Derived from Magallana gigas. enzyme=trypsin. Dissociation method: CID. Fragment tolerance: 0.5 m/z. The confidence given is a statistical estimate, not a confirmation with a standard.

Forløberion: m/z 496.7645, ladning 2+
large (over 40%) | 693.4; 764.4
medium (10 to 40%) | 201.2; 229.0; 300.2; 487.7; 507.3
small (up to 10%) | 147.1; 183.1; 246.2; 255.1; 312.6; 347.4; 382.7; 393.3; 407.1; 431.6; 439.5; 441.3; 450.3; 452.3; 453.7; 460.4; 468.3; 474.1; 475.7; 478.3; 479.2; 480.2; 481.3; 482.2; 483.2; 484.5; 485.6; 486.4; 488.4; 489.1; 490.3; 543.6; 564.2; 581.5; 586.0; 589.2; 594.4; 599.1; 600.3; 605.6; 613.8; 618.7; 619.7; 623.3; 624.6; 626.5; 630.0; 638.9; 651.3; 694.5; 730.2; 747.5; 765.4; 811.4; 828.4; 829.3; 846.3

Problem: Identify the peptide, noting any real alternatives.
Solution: DLAWNFVK
Assignment confidence: very high

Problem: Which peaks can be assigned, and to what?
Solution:
* 764.4 = y6
* 693.4 = y5
* 201.2 = a2
* 229.0 = b2
* 487.7 = p-H2O++
* 300.2 = b3
* 507.3 = y4
* 846.3 = b7
* 829.3 = b7-NH3
* 382.7 = y6++
* 486.4 = b4
* 828.4 = b7-H2O
* 765.4 = y6 isotope
* 393.3 = y3
* 147.1 = y1
* 468.3 = b4-H2O
* 694.5 = y5 isotope

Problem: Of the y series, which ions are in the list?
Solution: y1, y3, y4, y5 and y6.

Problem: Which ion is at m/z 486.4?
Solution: m/z 486.4 is labelled b4, which refers to the first 4 residues (DLAW), charge 1+.

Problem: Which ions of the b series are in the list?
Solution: b2, b3, b4 and b7.

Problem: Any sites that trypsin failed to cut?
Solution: None were missed.